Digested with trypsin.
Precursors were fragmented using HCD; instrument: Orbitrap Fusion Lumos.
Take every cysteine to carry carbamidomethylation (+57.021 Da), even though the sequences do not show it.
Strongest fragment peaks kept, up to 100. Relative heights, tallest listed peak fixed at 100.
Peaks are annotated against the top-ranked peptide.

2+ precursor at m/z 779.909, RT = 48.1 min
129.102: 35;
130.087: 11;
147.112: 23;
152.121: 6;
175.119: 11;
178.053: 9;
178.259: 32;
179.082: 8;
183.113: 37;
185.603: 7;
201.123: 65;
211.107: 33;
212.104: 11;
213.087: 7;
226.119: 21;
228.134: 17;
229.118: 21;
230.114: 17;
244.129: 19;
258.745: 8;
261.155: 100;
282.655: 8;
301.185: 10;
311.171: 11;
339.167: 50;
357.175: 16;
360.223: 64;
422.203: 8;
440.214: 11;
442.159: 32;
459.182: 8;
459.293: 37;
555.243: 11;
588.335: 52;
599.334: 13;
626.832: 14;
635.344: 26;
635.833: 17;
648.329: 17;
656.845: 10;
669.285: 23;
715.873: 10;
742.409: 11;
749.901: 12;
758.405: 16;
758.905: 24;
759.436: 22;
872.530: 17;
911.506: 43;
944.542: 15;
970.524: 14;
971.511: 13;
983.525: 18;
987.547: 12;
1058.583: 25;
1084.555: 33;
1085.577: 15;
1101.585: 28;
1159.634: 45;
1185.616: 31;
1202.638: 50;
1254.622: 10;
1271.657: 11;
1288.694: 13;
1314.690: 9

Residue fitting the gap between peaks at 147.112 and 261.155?
It works out to 114.043, which fits asparagine (N) (residue mass 114.043).

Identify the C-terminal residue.
Lysine, K.

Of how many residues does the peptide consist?
Number of residues: 13.

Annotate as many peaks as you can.
y1 147.112
y2 261.155
y3 360.223
y4 459.293
y5 588.335
y6 759.436
y8 987.547
y9 1101.585
y10 1202.638
b2 229.118
b3 357.175
y1-H2O 129.102
y1-NH3 130.087
y2-NH3 244.129
y6-NH3 742.409
y8-NH3 970.524
y9-NH3 1084.555
y10-NH3 1185.616
y11-H2O 2+ 656.845
b2-H2O 211.107
b3-H2O 339.167
b4-H2O 440.214
b5-NH3 555.243
b6-H2O 669.285
a2 201.123
int. QT-H2O 212.104
int. VQ 228.134
int. QT 230.114
int. QTND 459.182

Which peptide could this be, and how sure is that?
EVQTNDLK(carb)EVVNK
Conf.: 90%

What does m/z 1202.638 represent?
m/z 1202.638 is identified as y10, representing the last 10 residues (TNDLKEVVNK), charge 1+.

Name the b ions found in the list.
b2 and b3.

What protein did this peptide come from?
Small ribosomal subunit protein eS1 (Rps3a, P97351), residues 175 to 187; number of other genes with the same peptide: 1.